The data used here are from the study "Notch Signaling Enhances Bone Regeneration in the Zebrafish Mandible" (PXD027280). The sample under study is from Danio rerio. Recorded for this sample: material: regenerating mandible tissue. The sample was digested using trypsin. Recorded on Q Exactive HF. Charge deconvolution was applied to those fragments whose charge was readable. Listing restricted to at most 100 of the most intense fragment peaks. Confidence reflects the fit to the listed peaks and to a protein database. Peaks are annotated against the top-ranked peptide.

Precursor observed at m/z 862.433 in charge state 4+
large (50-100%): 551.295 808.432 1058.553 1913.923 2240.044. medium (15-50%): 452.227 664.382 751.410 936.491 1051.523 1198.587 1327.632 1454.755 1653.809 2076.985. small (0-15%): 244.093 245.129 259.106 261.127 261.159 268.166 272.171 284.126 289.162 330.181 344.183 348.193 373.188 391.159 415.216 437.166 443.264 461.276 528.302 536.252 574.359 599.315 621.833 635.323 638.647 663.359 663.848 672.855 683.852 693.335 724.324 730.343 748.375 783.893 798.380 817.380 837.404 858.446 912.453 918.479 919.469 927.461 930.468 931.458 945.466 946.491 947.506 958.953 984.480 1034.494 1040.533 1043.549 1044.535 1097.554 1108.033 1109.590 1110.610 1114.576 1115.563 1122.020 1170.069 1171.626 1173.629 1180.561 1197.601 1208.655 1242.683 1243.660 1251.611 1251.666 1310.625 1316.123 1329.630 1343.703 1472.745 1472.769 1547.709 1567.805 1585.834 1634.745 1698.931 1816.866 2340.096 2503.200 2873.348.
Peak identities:
m/z 289.16: y2 +NR
m/z 452.23: y3 +Y
m/z 551.30: y4 +V
m/z 664.38: y5 +I
m/z 751.41: y6 +S
m/z 808.43: y7 +G
m/z 936.49: y8 +Q
m/z 1051.52: y9 +D
m/z 1198.59: y10 +F
m/z 1327.63: y11 +E
m/z 1547.71: y13 +GY
m/z 1634.75: y14 +S
m/z 1251.61: y22 2+
m/z 858.45: b8
m/z 945.47: b9 +S
m/z 1058.55: b10 +I
m/z 1171.63: b11 +I
m/z 1242.68: b12 +A
m/z 621.83: b12 2+
m/z 1343.70: b13 +T
m/z 1472.77: b14 +E
m/z 1585.83: b15 +L
m/z 1698.93: b16 +L
m/z 918.48: y8-H2O
m/z 919.47: y8-NH3
m/z 1034.49: y9-NH3
m/z 1180.56: y10-H2O
m/z 1310.63: y11-NH3
m/z 927.46: b9-H2O
m/z 1040.53: b10-H2O
m/z 663.36: b13-H2O 2+
m/z 663.85: b13-NH3 2+
m/z 1454.76: b14-H2O
m/z 244.09: internal DQ
m/z 259.11: internal NSG
m/z 344.18: internal TEL
m/z 391.16: internal FDQ
m/z 415.22: internal IATE
m/z 437.17: internal SGYE
Candidate: KPPTFTDASIIATELLNSGYEFDQGSIVYNR, 0.99
Modified residues: none | Chemical formula: C155H236N38O51 | Bond coverage: 21 of 30 | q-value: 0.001 | Protein: ATP synthase subunit gamma (atp5f1c, A0A8M1P526) | Residues: 154-184 | Protein's organism: Danio rerio | Neutral mass: 3445.703 Da